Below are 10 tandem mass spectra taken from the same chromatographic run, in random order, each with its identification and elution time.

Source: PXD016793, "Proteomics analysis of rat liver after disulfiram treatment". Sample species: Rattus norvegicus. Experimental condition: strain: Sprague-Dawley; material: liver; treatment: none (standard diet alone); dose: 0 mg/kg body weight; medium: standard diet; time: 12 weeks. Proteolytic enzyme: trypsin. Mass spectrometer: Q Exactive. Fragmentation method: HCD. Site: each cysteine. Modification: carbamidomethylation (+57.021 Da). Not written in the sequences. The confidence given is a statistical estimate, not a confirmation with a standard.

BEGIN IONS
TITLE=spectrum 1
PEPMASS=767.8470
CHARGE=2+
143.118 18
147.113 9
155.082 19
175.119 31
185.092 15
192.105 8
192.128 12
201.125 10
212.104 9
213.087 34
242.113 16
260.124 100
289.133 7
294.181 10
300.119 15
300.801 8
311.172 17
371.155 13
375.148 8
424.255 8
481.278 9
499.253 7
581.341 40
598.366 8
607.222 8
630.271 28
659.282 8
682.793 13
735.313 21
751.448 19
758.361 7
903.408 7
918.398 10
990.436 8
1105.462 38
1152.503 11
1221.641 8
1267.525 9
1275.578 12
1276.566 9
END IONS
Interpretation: GLPDSFCKPASDPGS
Confidence in the match: secure
Peak annotations: 260.124 [y3], 375.148 [y4], 630.271 [y7], 758.361 [y8], 918.398 [y9], 1152.503 [y11], 1267.525 [y12], 682.793 [y13²⁺], 1275.578 [b12], 242.113 [y3-H2O], 143.118 [a2], 300.119 [internal PDS], 371.155 [internal PASD], 607.222 [internal PDSFC], 735.313 [internal PDSFCK]
tR = 74.6 min

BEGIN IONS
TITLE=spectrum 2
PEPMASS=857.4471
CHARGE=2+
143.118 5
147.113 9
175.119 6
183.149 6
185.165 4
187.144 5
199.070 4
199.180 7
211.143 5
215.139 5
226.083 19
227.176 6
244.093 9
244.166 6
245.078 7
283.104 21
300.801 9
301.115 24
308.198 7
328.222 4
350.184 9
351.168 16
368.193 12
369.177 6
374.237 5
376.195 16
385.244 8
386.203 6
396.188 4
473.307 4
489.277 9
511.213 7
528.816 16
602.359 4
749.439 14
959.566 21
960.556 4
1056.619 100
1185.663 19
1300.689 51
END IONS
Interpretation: ENGIDEPPIFLISNR
Confidence in the match: secure
Peak annotations: 175.119 [y1], 376.195 [y3], 489.277 [y4], 602.359 [y5], 749.439 [y6], 959.566 [y8], 1056.619 [y9], 528.816 [y9²⁺], 1185.663 [y10], 1300.689 [y11], 244.093 [b2], 301.115 [b3], 226.083 [b2-H2O], 283.104 [b3-H2O], 396.188 [b4-H2O], 511.213 [b5-H2O], 183.149 [internal PI-CO], 199.180 [internal LI-CO], 211.143 [internal PI], 227.176 [internal LI], 245.078 [internal DE], 308.198 [internal PPI]
tR = 131.5 min

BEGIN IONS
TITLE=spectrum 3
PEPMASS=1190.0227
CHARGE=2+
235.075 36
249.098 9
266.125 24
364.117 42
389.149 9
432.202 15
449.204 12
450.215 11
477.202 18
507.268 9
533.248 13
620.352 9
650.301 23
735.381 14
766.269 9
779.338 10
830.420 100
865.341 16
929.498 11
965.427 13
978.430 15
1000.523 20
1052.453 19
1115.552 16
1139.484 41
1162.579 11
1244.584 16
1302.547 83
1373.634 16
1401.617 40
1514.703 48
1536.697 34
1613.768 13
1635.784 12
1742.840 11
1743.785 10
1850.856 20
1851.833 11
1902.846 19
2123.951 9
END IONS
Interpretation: M(ox)SEICEVLVYSSWEAEDSTK
Confidence in the match: secure
Peak annotations: 450.215 [y4], 650.301 [y6], 779.338 [y7], 965.427 [y8], 1052.453 [y9], 1139.484 [y10], 1302.547 [y11], 1401.617 [y12], 1514.703 [y13], 1613.768 [y14], 1902.846 [y16], 235.075 [b2], 364.117 [b3], 477.202 [b4], 766.269 [b6], 865.341 [b7], 978.430 [b8], 449.204 [a4], 389.149 [internal CEV]
Likely interfering peptide: HQQLLDLAQDHFSSVSQVYEEDAVPSITPCR (3+, m/z 1190.57): 266.125 [b2], 432.202 [y3], 507.268 [b4], 533.248 [y4], 620.352 [b5], 735.381 [b6], 830.420 [y7], 1000.523 [y9], 1115.552 [y10], 1162.579 [b10], 1373.634 [y12], 1536.697 [y13], 1850.856 [y16]
tR = 127.1 min

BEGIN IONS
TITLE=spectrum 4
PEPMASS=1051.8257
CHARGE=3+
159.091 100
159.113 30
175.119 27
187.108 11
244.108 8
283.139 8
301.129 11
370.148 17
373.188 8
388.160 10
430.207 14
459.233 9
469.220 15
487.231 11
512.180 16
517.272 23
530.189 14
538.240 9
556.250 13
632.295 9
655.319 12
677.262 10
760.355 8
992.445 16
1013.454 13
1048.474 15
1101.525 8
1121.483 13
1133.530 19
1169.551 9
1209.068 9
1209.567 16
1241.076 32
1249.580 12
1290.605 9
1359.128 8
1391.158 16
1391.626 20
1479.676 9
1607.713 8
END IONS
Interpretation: SVWGGSVGSAGLAGM(ox)GGVQTEKETMQDLNDR
Confidence in the match: secure
Peak annotations: 175.119 [y1], 517.272 [y4], 632.295 [y5], 760.355 [y6], 992.445 [y8], 1121.483 [y9], 1249.580 [y10], 1479.676 [y12], 1607.713 [y13], 1048.474 [y19²⁺], 1133.530 [y21²⁺], 1241.076 [y24²⁺], 1290.605 [y25²⁺], 1391.158 [y28²⁺], 187.108 [b2], 373.188 [b3], 430.207 [b4], 487.231 [b5], 1101.525 [y21-CH4SO²⁺], 1209.068 [y24-CH4SO²⁺], 469.220 [b5-H2O], 556.250 [b6-H2O], 655.319 [b7-H2O], 159.113 [a2], 459.233 [a5], 244.108 [internal WG], 301.129 [internal WGG], 388.160 [internal WGGS], 159.091 [W immonium], 1209.567 [y24-CH4SO²⁺ 13C]
tR = 99.8 min

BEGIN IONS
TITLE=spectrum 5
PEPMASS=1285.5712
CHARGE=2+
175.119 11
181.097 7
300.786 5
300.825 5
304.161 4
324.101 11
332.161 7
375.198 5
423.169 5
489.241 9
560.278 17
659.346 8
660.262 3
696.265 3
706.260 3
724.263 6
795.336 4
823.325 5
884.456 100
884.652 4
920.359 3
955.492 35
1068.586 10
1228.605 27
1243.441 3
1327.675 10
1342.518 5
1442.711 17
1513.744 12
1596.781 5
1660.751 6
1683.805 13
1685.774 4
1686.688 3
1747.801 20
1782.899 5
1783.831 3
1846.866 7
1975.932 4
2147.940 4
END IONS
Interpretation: YCVGDEVSM(ox)ADVCLAPQVANAER
Confidence in the match: secure
Peak annotations: 175.119 [y1], 304.161 [y2], 375.198 [y3], 489.241 [y4], 560.278 [y5], 659.346 [y6], 884.456 [y8], 955.492 [y9], 1068.586 [y10], 1228.605 [y11], 1327.675 [y12], 1442.711 [y13], 1513.744 [y14], 1660.751 [y15], 1747.801 [y16], 1846.866 [y17], 1975.932 [y18], 2147.940 [y20], 324.101 [b2], 423.169 [b3], 724.263 [b6], 823.325 [b7], 1243.441 [b11], 1342.518 [b12], 1686.688 [b15], 1596.781 [y15-CH4SO], 1683.805 [y16-CH4SO], 706.260 [b6-H2O], 696.265 [a6], 795.336 [a7]
tR = 106.5 min

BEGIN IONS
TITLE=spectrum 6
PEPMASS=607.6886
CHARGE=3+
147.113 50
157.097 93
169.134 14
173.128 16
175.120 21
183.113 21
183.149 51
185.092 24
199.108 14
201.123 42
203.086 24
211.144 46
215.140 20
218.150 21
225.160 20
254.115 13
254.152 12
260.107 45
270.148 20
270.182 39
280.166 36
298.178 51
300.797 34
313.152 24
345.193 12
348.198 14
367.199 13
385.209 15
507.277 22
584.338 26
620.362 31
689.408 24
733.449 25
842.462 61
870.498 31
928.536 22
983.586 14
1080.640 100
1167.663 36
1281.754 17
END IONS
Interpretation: GVLSSPLSPLHLLTTSAK
Confidence in the match: secure
Peak annotations: 147.113 [y1], 218.150 [y2], 507.277 [y5], 620.362 [y6], 733.449 [y7], 870.498 [y8], 983.586 [y9], 1080.640 [y10], 1167.663 [y11], 584.338 [y11²⁺], 689.408 [y13²⁺], 157.097 [b2], 270.182 [b3], 201.123 [y2-NH3], 183.149 [internal PL-CO], 185.092 [internal SP], 211.144 [internal PL], 215.140 [internal LT], 280.166 [internal SPL-H2O], 298.178 [internal SPL], 385.209 [internal LSSP]
tR = 131.8 min

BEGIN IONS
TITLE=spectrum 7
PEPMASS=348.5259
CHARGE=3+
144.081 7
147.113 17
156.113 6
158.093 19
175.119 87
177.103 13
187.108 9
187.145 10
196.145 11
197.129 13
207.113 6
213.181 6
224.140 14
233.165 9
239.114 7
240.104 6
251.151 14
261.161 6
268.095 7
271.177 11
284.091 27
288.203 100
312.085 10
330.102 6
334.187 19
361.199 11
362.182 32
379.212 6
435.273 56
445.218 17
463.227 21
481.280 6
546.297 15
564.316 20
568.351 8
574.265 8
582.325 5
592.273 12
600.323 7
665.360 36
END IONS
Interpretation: QLHTEFLR
Confidence in the match: secure
Peak annotations: 175.119 [y1], 288.203 [y2], 435.273 [y3], 564.316 [y4], 665.360 [y5], 379.212 [b3], 158.093 [y1-NH3], 271.177 [y2-NH3], 546.297 [y4-H2O], 224.140 [b2-H2O], 361.199 [b3-H2O], 362.182 [b3-NH3], 463.227 [b4-NH3], 592.273 [b5-NH3], 233.165 [internal FL-CO], 239.114 [internal HT], 251.151 [internal LH], 261.161 [internal FL]
tR = 60.3 min

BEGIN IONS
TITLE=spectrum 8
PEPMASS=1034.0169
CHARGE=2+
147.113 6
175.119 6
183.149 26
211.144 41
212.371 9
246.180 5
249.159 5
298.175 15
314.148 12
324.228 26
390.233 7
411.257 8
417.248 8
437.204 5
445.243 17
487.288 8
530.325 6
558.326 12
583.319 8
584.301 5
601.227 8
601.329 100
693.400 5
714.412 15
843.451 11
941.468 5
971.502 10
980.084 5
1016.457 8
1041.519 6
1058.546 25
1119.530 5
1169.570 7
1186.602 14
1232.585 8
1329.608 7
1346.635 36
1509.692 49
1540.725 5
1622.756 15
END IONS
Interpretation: FSPLLYCQSQELPNGSVK
Confidence in the match: secure
Peak annotations: 147.113 [y1], 246.180 [y2], 390.233 [y4], 601.329 [y6], 714.412 [y7], 843.451 [y8], 971.502 [y9], 1058.546 [y10], 1186.602 [y11], 1346.635 [y12], 1509.692 [y13], 445.243 [b4], 558.326 [b5], 583.319 [y6-H2O], 584.301 [y6-NH3], 1041.519 [y10-NH3], 1169.570 [y11-NH3], 1329.608 [y12-NH3], 314.148 [b3-H2O], 417.248 [a4], 183.149 [internal PL-CO], 211.144 [internal PL], 298.175 [internal SPL], 324.228 [internal PLL], 411.257 [internal SPLL], 487.288 [internal PLLY]
tR = 107.4 min

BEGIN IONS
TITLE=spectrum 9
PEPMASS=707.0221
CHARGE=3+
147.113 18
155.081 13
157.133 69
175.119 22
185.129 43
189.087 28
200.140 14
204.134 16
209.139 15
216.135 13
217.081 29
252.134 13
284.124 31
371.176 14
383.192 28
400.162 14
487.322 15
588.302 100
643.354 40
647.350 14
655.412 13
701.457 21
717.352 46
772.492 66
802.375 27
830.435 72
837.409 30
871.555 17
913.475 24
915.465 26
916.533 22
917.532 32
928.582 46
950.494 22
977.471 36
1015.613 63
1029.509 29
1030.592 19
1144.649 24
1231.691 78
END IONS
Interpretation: DTSKPCLINIM(ox)IEPQSTR
Confidence in the match: secure
Peak annotations: 175.119 [y1], 717.352 [y6], 830.435 [y7], 977.471 [y8], 217.081 [b2], 802.375 [b7], 915.465 [b8], 1029.509 [b9], 913.475 [y8-CH4SO], 189.087 [a2], 371.176 [internal PCL]
tR = 102.9 min

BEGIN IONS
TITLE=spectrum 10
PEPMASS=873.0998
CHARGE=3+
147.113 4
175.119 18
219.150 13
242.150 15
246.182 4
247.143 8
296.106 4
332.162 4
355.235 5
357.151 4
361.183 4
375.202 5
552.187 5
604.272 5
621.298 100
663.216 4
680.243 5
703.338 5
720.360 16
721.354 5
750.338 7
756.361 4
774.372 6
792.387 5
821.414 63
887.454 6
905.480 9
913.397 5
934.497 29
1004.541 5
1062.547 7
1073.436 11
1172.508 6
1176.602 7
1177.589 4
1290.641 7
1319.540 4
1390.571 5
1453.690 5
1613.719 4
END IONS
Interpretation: FVQGSTTALVCYNNQITVPYADR
Confidence in the match: secure
Peak annotations: 175.119 [y1], 361.183 [y3], 621.298 [y5], 720.360 [y6], 821.414 [y7], 934.497 [y8], 1062.547 [y9], 1176.602 [y10], 1290.641 [y11], 247.143 [b2], 375.202 [b3], 721.354 [b7], 792.387 [b8], 905.480 [b9], 1004.541 [b10], 604.272 [y5-NH3], 703.338 [b7-H2O], 774.372 [b8-H2O], 887.454 [b9-H2O], 219.150 [a2], 242.150 [internal QI], 332.162 [internal PYA], 357.151 [internal NNQ], 552.187 [internal CYNN]
tR = 115.7 min